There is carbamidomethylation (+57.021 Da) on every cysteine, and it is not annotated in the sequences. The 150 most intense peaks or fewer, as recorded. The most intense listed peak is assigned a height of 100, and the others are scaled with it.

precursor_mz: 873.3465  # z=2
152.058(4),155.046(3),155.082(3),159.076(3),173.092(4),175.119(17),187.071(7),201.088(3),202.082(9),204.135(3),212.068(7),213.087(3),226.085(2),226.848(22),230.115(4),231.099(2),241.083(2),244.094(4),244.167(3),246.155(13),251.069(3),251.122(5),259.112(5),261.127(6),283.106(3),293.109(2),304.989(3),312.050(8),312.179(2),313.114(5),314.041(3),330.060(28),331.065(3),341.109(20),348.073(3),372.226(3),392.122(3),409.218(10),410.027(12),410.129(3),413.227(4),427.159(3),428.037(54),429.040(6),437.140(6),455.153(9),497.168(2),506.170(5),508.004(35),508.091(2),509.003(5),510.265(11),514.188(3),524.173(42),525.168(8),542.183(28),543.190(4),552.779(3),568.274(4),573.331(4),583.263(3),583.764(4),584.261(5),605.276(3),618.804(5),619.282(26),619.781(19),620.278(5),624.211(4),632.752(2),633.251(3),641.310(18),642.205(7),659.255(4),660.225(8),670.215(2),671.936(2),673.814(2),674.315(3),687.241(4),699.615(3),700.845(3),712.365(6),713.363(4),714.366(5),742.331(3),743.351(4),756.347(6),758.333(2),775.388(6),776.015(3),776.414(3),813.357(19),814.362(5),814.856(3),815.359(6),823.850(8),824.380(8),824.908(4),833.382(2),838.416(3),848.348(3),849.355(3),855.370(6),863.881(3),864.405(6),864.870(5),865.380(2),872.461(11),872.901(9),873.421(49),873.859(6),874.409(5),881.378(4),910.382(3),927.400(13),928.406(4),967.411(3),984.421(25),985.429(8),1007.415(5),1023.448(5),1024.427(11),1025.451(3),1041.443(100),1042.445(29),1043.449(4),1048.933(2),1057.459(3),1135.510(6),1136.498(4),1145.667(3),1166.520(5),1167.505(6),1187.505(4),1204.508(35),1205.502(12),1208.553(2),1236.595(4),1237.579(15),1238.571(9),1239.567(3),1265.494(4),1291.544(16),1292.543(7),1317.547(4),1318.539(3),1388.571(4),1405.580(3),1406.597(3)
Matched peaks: y1 +R at 175.119, y2 +A at 246.155, y3 +Y at 409.218, y4 +T at 510.265, y5 +M at 641.310, y7 +GD at 813.357, y8 +N at 927.400, y9 +G at 984.421, y10 +G at 1041.443, y11 +Y at 1204.508, y12 +S at 1291.544, y13 +N at 1405.580, b2 +GN[Ammonia-loss] at 155.046, b3 +G at 212.068, b4 +E at 341.109, b5 +N at 455.153, b6 +S at 542.183, y8-NH3 at 910.382, y10-NH3 at 1024.427, y13-NH3 at 1388.571, b5-H2O at 437.140, b6-H2O at 524.173, b7-H2O at 687.241, a4 at 313.114, a5 at 427.159, a6 at 514.188, int. GE-CO at 159.076, int. GE at 187.071, int. NS at 202.082, int. EN-H2O at 226.085, int. EN at 244.094, b6 13C at 543.190, y7 13C at 814.362, y8 13C at 928.406, y9 13C at 985.429, y10 13C at 1042.445, y10 13C2 at 1043.449, y11 13C at 1205.502, y12 13C at 1292.543
Shortlist: {"GN[Ammonia-loss]GENSYGGNGDMTYAR": "more likely than not, 70%", "anything else": "less likely, 30%"}
Neutral mass: 1744.678 Da

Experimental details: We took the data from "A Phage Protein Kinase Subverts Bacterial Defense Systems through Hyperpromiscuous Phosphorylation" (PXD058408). Origin (species): Escherichia coli. Recorded for this sample: material: cells. Protein digestion was performed with trypsin. Fragmentation = HCD.